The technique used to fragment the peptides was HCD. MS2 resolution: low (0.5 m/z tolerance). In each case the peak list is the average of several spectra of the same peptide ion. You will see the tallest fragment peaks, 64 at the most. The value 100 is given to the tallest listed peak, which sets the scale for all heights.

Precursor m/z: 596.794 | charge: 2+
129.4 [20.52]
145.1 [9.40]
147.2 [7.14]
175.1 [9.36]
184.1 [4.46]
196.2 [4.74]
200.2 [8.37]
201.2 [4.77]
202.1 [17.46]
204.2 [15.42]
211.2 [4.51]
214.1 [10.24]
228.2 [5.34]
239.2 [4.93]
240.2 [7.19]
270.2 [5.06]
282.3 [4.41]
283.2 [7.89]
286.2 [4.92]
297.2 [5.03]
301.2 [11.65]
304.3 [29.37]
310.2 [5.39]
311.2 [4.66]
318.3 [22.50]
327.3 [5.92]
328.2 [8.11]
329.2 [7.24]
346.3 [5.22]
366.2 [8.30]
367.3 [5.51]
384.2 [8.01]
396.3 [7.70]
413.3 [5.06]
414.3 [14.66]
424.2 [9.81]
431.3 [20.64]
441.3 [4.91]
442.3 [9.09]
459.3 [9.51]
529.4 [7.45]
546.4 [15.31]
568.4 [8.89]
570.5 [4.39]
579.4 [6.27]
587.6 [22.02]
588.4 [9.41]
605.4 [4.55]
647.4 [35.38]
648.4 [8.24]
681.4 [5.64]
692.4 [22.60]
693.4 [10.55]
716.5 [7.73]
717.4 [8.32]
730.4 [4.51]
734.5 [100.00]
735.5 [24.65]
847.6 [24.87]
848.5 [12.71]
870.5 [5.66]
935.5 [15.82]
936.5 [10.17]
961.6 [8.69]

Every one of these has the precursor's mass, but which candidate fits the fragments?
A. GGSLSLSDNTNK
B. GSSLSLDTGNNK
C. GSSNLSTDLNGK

C
Compare the matched b and y ions: 5 for A, 7 for B and 15 for C.

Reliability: high
Peak labels: {"147.2": "y1", "318.3": "y3", "431.3": "y4", "647.4": "y6", "734.5": "y7", "847.6": "y8", "424.2": "y8++", "961.6": "y9", "568.4": "y11++", "145.1": "b2", "346.3": "b4", "459.3": "b5", "301.2": "y3-NH3", "413.3": "y4-H2O", "414.3": "y4-NH3", "716.5": "y7-H2O", "717.4": "y7-NH3", "214.1": "b3-H2O", "328.2": "b4-H2O", "441.3": "b5-H2O", "442.3": "b5-NH3", "204.2": "a3 or y2", "546.4": "y5 or b6", "648.4": "y6 M+1", "735.5": "y7 M+1", "848.5": "y8 M+1"}